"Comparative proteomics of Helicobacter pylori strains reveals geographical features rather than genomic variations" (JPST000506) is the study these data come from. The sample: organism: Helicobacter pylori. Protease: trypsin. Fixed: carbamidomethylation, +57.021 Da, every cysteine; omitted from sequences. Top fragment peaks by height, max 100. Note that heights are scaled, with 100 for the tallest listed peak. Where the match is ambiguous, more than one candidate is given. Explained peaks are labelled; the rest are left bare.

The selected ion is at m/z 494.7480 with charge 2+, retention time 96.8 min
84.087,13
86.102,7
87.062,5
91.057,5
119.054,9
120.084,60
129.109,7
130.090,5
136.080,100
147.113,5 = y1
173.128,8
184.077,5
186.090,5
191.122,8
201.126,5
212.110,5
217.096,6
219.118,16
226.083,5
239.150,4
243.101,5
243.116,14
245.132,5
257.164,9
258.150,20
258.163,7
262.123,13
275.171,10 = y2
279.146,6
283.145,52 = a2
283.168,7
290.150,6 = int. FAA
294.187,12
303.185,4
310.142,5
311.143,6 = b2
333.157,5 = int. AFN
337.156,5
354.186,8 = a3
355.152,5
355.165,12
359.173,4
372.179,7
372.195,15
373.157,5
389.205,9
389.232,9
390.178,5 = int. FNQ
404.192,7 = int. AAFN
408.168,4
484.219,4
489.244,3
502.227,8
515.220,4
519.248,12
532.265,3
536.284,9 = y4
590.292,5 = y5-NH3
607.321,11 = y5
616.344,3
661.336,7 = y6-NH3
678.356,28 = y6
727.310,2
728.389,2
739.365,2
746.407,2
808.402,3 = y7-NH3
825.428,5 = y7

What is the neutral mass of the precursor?
The expression (m/z − 1.00728) × 2 evaluates to 987.481 Da.

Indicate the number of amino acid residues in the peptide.
8 amino acid residues.

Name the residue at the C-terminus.
It is lysine (K).

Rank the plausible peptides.
YFAAFNQK
Certainty: 99%

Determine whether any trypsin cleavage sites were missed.
Zero.

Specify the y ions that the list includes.
y1, y2, y4, y5, y6 and y7.

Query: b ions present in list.
b2.